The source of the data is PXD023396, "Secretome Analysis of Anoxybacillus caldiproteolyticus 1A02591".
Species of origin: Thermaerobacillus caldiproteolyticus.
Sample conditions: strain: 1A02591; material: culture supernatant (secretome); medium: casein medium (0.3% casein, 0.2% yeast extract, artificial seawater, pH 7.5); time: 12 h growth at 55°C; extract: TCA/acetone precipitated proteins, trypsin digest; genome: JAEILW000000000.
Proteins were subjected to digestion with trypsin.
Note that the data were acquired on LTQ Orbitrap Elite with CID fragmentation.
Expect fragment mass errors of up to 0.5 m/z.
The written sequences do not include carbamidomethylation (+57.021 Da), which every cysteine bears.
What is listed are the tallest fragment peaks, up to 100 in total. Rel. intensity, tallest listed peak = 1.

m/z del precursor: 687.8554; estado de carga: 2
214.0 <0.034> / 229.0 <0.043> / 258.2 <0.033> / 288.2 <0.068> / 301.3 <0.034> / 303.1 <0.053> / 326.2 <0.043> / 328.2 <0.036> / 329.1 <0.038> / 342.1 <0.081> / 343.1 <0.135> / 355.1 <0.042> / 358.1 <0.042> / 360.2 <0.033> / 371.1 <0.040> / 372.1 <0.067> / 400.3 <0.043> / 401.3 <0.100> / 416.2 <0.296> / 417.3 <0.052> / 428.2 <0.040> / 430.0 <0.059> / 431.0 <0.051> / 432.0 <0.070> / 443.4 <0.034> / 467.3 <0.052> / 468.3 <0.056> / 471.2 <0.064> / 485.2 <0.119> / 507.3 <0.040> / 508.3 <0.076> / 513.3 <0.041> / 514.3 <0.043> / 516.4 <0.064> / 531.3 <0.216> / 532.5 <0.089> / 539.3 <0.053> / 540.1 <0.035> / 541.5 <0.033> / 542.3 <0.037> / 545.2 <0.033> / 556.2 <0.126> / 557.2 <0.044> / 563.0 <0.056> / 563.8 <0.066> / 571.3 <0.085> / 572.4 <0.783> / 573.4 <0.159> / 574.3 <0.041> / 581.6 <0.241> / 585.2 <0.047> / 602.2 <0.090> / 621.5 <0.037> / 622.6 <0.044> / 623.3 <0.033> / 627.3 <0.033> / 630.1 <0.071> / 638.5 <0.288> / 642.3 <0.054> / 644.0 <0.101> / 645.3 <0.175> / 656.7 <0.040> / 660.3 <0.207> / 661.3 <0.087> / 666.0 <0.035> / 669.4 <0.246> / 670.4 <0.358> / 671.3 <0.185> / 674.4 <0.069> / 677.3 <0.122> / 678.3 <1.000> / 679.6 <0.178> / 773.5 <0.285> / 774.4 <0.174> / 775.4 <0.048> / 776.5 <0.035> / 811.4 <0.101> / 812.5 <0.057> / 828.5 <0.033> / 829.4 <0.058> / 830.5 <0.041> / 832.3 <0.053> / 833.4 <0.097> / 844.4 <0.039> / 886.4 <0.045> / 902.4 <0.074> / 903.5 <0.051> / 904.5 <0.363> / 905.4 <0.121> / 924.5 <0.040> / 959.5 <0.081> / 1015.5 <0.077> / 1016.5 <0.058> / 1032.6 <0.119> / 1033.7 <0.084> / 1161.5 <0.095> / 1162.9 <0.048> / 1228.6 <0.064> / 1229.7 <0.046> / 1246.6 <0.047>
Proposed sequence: VNEQMLEDLRK (0.99)
Molecular formula: C57H99N17O20S | Monoisotopic mass: 1373.6973 Da | Share of listed intensity explained: 44% | Cleavages seen: 10 of 10 | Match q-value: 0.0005 | Protein: Probable butyrate kinase (buk, A0A7V9Z3I8) | Protein positions: 93-103 | Measured neutral mass: 1373.696 Da | Order not shown by the fragments: none
Peak annotations:
| m/z | ion |
|---|---|
| 303.1 | y2 |
| 343.1 | b3 |
| 416.2 | y3 |
| 417.3 | y3 isotope |
| 471.2 | b4 |
| 513.3 | y4-H2O |
| 514.3 | y4-NH3 |
| 531.3 | y4 |
| 532.5 | y4 isotope |
| 572.4 | y9-H2O^2+ |
| 581.6 | y9^2+ |
| 585.2 | b5-NH3 |
| 602.2 | b5 |
| 638.5 | y10^2+ |
| 642.3 | y5-H2O |
| 660.3 | y5 |
| 661.3 | y5 isotope |
| 773.5 | y6 |
| 774.4 | y6 isotope |
| 844.4 | b7 |
| 886.4 | y7-H2O |
| 904.5 | y7 |
| 905.4 | y7 isotope |
| 959.5 | b8 |
| 1015.5 | y8-NH3 |
| 1016.5 | y8-NH3 isotope |
| 1032.6 | y8 |
| 1033.7 | y8 isotope |
| 1161.5 | y9 |
| 1228.6 | b10 |
| 1229.7 | b10 isotope |